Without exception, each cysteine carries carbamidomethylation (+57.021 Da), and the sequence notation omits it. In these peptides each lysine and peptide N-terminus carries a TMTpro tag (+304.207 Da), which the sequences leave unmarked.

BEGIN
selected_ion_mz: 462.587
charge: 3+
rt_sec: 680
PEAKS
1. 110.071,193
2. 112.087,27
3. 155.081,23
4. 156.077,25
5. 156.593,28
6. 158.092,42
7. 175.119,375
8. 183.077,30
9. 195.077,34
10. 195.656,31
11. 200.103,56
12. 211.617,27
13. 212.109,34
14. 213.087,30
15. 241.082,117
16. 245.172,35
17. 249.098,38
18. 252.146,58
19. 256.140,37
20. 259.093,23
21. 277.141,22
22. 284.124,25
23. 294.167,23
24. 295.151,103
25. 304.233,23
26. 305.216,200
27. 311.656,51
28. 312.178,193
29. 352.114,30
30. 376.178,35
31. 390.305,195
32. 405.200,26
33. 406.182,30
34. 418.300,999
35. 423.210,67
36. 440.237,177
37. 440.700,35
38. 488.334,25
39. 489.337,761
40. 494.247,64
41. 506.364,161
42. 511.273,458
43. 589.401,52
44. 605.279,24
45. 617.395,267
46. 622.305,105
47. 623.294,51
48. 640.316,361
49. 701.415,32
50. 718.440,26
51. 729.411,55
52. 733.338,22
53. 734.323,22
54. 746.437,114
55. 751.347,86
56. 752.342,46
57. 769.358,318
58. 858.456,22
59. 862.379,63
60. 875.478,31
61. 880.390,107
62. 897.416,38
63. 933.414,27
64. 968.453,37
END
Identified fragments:
- y1 +R, 175.119
- y2 +H, 312.178
- y2++, 156.593
- y3 +Q, 440.237
- y4 +A, 511.273
- y4++, 256.140
- y5 +E, 640.316
- y6 +E, 769.358
- y7 +Q, 897.416
- y8 +A, 968.453
- b1 +L, 418.300
- b2 +A, 489.337
- b3 +Q, 617.395
- b4 +E, 746.437
- b5 +E, 875.478
- y1-NH3, 158.092
- y2-H2O, 294.167
- y2-NH3, 295.151
- y3-NH3, 423.210
- y3-NH3++, 212.109
- y4-NH3, 494.247
- y5-H2O, 622.305
- y5-NH3, 623.294
- y5-H2O++, 311.656
- y6-H2O, 751.347
- y6-H2O++, 376.178
- y7-NH3, 880.390
- y7-NH3++, 440.700
- b4-NH3, 729.411
- b5-NH3, 858.456
- a1, 390.305
- a3, 589.401
- a4, 718.440
- internal-AQ, 200.103
- internal-EE-H2O, 241.082
- internal-EE, 259.093
- imm(H), 110.071
- imm(R-NH3), 112.087
- intact tag, 305.216
Top hit: LAQEEAQHR - 99%
Theoretical neutral mass: 1384.7384 Da | Share of listed intensity explained: 87% | Cleavages seen: 8 of 8 | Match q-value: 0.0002 | Species: Homo sapiens | Neutral mass: 1384.739 Da | Order taken from the database: none

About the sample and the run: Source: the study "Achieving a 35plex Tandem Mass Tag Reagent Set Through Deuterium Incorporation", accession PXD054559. Sample organism: Homo sapiens. Conditions of this sample: material: cells. Proteolytic enzyme: trypsin. Which fragmentation method? HCD.